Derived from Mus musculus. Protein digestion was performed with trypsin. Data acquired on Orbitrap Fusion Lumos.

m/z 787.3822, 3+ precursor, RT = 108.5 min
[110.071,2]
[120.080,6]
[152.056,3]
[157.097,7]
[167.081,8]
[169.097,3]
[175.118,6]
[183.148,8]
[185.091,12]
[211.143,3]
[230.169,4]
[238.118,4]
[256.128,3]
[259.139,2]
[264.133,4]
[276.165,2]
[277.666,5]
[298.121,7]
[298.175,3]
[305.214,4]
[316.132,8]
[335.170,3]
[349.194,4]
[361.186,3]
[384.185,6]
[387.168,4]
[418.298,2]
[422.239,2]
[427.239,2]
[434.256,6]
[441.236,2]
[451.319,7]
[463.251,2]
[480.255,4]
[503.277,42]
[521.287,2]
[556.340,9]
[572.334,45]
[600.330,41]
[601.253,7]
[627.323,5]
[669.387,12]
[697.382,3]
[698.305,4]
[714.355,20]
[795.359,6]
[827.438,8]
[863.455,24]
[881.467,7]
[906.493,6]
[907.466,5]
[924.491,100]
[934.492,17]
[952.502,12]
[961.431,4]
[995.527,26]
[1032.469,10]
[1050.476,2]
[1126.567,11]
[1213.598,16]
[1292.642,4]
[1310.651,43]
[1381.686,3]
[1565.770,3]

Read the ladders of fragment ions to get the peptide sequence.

In neutral form, the 3+ precursor at m/z 787.3822 has a mass of 2359.125 Da.

For the y series, read from the C-terminus and start from water plus a proton (19.018):
y1 175.118: +156.100 = R
y2 276.165: +101.047 = T
y4 480.255: +204.090 = tentatively F + G, order unknown
y5 627.323: +147.068 = F
y6 714.355: +87.032 = S
y7 827.438: +113.083 = L/I
y8 924.491: +97.053 = P
y9 995.527: +71.036 = A
y10 1126.567: +131.040 = M
y11 1213.598: +87.031 = S
y12 1310.651: +97.053 = P
y13 1381.686: +71.035 = A
y15 1565.770: +184.084 = tentatively P + S, order unknown
Remainder from the last y ion to MH+: 794.36 = an unresolved gap

Stepping through the b ions from the N-terminus, beginning from a proton (1.007):
b1 434.256: +433.249 = E with the terminal +304.21
b2 601.253: +166.997 = S(+79.97)
b3 698.305: +97.052 = P
b4 795.359: +97.054 = P
b 1050.476: +255.117 = an unresolved gap

That gives [+304.2071]-ES[+79.9663]PP<184.084>APSMAPLSF<204.090>TR; these steps do not settle the rest. L is written for L/I.

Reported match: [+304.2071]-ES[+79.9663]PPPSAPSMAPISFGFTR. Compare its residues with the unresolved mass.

184.084 = PS (calculated 184.085)
204.090 = GF (calculated 204.090)
Peptide mass: 2359.124 Da (calculated).

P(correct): 99%
Matched peaks: {"F immonium": 120.080, "internal PS-CO": 157.097, "internal PS-H2O": 167.081, "internal AP": 169.097, "y(1)": 175.118, "internal PI-CO": 183.148, "internal PS": 185.091, "internal PI": 211.143, "internal PSA-H2O": 238.118, "internal PSA": 256.128, "y(2)-NH3": 259.139, "y(2)": 276.165, "internal PSM-H2O": 298.121, "internal PIS": 298.175, "whole tag": 305.214, "internal PSM": 316.132, "internal APSM": 387.168, "b(1)": 434.256, "y(4)": 480.255, "b(2)-H3PO4": 503.277, "b(3)-H3PO4": 600.330, "b(2)": 601.253, "y(5)": 627.323, "b(4)-H3PO4": 697.382, "b(3)": 698.305, "y(6)": 714.355, "b(4)": 795.359, "y(7)": 827.438, "b(6)-H3PO4": 881.467, "y(8)-NH3": 907.466, "y(8)": 924.491, "b(7)-H3PO4": 952.502, "b(6)-H2O": 961.431, "y(9)": 995.527, "b(7)-H2O": 1032.469, "b(7)": 1050.476, "y(10)": 1126.567, "y(11)": 1213.598, "y(12)-H2O": 1292.642, "y(12)": 1310.651, "y(13)": 1381.686, "y(15)": 1565.770}